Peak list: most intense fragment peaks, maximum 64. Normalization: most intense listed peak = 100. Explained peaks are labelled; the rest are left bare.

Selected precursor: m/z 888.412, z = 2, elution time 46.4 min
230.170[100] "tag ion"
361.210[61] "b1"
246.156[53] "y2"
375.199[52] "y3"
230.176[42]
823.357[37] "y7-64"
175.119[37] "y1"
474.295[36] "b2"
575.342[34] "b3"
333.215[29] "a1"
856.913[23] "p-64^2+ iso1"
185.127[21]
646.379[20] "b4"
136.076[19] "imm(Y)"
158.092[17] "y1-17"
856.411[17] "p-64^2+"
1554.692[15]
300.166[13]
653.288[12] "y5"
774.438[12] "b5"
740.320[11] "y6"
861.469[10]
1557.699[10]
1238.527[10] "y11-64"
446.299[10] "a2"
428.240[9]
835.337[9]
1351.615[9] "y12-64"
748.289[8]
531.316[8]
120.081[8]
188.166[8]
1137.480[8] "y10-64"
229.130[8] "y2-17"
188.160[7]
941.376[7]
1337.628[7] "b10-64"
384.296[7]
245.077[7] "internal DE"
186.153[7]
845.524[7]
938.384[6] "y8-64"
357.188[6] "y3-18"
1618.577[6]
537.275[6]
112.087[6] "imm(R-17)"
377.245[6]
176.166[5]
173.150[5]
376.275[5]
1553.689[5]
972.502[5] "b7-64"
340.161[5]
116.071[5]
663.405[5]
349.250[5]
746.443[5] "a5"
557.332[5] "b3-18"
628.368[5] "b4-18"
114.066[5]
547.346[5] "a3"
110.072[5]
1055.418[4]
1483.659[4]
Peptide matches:
* [TMT6plex]-MLTAQDM[Oxidation]SYDEAR - confident
PTMs: a TMT 6/10/11-plex tag on the N-terminus and oxidation on M7
Elemental formula: C70[13C]4H119N18[15N]O27S2
Calculated monoisotopic mass: 1774.8069 Da
Protein match: Spectrin beta chain, non-erythrocytic 1 (SPTBN1, Q01082)
Protein positions: 1295-1307
Measured neutral mass: 1774.809 Da

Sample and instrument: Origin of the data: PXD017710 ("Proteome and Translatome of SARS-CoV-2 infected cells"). The biological source of the sample is Homo sapiens. Experimental condition: run type: fraction series; material: cells; fraction: 2. Digest: trypsin. The mass spectrometer used was Q Exactive HF, with HCD as the fragmentation method.